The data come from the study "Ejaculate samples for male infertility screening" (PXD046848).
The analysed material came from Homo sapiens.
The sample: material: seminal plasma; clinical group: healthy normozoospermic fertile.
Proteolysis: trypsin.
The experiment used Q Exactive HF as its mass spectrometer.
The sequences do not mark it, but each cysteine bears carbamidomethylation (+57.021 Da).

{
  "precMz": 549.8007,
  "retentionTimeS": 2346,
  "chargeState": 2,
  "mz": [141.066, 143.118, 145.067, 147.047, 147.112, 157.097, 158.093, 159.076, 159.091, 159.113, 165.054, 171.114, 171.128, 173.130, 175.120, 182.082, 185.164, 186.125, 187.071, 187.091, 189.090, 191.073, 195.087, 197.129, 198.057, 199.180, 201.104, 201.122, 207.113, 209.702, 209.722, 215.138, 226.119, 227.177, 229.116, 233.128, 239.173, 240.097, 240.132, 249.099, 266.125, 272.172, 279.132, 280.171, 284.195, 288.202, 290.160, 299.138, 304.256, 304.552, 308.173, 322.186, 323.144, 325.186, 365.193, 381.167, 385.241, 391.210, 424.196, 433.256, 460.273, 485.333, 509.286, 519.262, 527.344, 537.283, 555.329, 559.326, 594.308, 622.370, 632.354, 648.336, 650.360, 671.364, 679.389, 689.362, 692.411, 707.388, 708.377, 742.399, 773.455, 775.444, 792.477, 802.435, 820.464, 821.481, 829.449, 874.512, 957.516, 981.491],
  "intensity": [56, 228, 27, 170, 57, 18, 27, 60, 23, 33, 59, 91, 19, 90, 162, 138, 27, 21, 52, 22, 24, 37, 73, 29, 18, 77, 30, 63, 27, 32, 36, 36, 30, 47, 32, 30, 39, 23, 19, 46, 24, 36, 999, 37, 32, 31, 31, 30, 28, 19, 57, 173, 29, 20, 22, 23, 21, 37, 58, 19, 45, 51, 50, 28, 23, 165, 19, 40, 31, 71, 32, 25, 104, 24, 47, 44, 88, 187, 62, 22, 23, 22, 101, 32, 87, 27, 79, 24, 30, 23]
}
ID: GLLTQHGIPY
Reliability: almost certain, 99%
Competing matches: none
Molecular formula: C51H79N13O14; Precursor mass error: -0.1 ppm; Matched intensity: 39%; Cleavages seen: 7 of 9; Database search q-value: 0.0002; Measured neutral mass: 1097.587 Da; Order taken from the database: G1-L2, Q5-H6
Assigned peaks: 143.118 -> a2; 171.114 -> b2; 182.082 -> y1; 279.132 -> y2; 284.195 -> b3; 308.173 -> int. HGI; 323.144 -> int. QHG; 385.241 -> b4; 424.196 -> int. TQHG; 632.354 -> b6-18; 650.360 -> b6; 679.389 -> a7; 689.362 -> b7-18; 707.388 -> b7; 820.464 -> b8